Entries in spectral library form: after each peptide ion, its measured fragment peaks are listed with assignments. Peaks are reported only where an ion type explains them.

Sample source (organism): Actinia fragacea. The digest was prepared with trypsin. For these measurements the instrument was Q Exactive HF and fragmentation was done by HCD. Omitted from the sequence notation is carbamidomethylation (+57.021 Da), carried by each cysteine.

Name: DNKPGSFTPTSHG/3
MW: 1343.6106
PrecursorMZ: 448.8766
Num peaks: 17
110.0712 621 H immonium
120.0805 996 F immonium
195.0869 106 y2-18
213.0973 570 y2
242.1125 126 int. PGS
249.6179 424 y5^2+
300.1283 366 y3
389.1805 111 int. PGSF
401.1757 302 y4
423.1964 115 int. PTSH
480.2174 128 y5-18
498.2280 999 y5
581.2644 124 b6-18
599.2756 228 b6
728.3320 85 b7-18
729.3239 65 b7-17
746.3436 154 b7
Confidence: near certain

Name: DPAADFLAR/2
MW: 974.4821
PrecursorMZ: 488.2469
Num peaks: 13
120.0805 999 F immonium
158.0918 98 y1-17
175.1182 509 y1
185.0913 464 a2
213.0859 316 b2
240.1331 87 int. PAA
266.1119 88 b3-18
284.1227 348 b3
355.1602 64 b4
506.3059 400 y4
621.3323 347 y5
692.3686 529 y6
763.4056 539 y7
Confidence: near certain

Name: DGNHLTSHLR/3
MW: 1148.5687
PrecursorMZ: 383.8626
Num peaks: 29
110.0712 999 H immonium
145.0601 80 a2
155.0445 45 b2-18
158.0916 41 y1-17
173.0552 67 b2
175.1183 330 y1
213.1336 189 y3^2+
223.1542 80 int. HL-28
225.0970 59 int. SH
251.1490 103 int. HL
252.1080 53 int. NH
256.6499 65 y4^2+
288.2018 347 y2
288.4982 92 y7^3+
307.1734 67 y5^2+
309.1288 38 int. GNH
326.5125 38 y8^3+
345.5198 74 y9^3+
363.7144 45 y6^2+
378.1891 41 parent-17^3+
396.1604 45 a4
424.1554 73 b4
425.2598 193 y3
432.2430 104 y7^2+
494.2816 43 y4-18
512.2916 213 y4
537.2353 43 b5
613.3381 259 y5
726.4211 153 y6
Confidence: near certain

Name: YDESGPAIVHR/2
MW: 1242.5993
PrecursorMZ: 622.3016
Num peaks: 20
110.0712 520 H immonium
136.0752 999 Y immonium
175.1183 437 y1
199.0707 115 int. ES-18
217.0814 150 int. ES
245.0757 219 int. DE
251.1016 351 a2
279.0965 622 b2
312.1763 287 y2
346.7108 196 y6^2+
375.2226 150 y7^2+
408.1391 161 b3
411.2439 442 y3
524.3307 161 y4
595.3663 170 y5
692.4168 657 y6
749.4352 551 y7
836.4730 651 y8
965.5076 292 y9
1080.5356 313 y10
Confidence: near certain